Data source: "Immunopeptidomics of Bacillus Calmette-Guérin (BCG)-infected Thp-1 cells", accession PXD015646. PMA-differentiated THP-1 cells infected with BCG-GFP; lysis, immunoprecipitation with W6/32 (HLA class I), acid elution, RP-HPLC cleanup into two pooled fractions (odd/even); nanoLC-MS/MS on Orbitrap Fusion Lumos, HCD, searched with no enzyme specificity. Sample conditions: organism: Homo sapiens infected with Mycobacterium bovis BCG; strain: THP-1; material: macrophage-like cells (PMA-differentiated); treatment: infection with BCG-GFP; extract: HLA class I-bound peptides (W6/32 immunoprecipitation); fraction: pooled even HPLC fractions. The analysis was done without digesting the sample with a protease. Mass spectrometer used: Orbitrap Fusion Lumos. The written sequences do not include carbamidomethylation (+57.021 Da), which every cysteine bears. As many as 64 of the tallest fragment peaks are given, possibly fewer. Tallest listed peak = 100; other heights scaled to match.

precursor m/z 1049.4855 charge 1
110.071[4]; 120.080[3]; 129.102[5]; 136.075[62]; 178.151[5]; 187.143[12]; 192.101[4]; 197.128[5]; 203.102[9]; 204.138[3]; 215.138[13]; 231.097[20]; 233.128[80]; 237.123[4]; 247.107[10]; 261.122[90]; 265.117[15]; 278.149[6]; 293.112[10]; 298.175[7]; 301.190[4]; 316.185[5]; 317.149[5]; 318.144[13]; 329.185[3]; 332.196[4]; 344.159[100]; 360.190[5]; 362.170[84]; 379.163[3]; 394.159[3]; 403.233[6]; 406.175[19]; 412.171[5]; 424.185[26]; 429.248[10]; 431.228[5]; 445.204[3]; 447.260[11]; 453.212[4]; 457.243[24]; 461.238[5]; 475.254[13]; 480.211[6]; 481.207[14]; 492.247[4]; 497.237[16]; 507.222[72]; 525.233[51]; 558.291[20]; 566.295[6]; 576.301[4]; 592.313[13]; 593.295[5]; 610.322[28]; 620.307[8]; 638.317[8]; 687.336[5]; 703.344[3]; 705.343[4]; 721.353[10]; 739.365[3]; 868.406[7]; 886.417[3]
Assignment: YPYTITEY - 99%
Monoisotopic mass: 1048.4753 Da; Mass error: +2.8 ppm; Explained intensity: 77%; Backbone bonds with an ion: 7 of 7; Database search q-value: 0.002; From protein: Cytoplasmic phosphatidylinositol transfer protein 1 (PITPNC1, Q9UKF7); Protein positions: 90-97; Order not fixed by the main ion series: none
Marked peaks:
136.075	imm(Y)
187.143	int. TI-CO
197.128	int. TI-H2O
203.102	int. TE-CO
215.138	int. TI
231.097	int. TE
233.128	a2
237.123	int. YT-CO
247.107	int. YT-H2O
261.122	b2
265.117	int. YT
293.112	y2-H2O
298.175	int. TIT-H2O
316.185	int. TIT
344.159	int. PYT-H2O
362.170	int. PYT
394.159	y3-H2O
412.171	y3
424.185	b3
475.254	int. PYTI
497.237	a4
507.222	b4-H2O
525.233	b4
576.301	int. PYTIT
610.322	a5
620.307	b5-H2O
638.317	b5
705.343	int. PYTITE
721.353	b6-H2O
739.365	b6
868.406	b7
886.417	y7